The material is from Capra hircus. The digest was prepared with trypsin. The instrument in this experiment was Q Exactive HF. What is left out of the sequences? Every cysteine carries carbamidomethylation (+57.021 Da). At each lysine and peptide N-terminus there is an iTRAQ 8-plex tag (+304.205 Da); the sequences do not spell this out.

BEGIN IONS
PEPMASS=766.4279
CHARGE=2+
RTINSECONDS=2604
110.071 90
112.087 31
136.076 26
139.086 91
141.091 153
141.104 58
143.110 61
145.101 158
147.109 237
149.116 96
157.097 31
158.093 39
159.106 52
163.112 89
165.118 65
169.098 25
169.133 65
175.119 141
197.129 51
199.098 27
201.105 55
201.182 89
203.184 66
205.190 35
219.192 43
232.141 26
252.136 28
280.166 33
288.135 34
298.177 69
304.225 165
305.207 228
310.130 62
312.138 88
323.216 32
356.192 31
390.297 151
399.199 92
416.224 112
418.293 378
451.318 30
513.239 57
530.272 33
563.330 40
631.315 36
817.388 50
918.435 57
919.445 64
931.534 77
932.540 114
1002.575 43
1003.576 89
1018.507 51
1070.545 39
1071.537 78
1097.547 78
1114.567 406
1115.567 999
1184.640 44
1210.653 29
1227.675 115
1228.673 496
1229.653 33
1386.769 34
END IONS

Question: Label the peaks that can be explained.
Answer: {"175.119": "y1", "232.141": "y2", "416.224": "y4", "530.272": "y5", "631.315": "y6", "817.388": "y7", "918.435": "y8", "1114.567": "y10", "418.293": "b1", "1002.575": "b6", "158.093": "y1-17", "399.199": "y4-17", "513.239": "y5-17", "1097.547": "y10-17", "390.297": "a1", "280.166": "int. PVT-18", "298.177": "int. PVT", "112.087": "immonium R-17", "919.445": "y8 M+1"}

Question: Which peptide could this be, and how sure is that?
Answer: IPVTWTNPSGR [very strong, 99%]

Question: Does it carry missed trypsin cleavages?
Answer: None present.

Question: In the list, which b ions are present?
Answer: b1 and b6.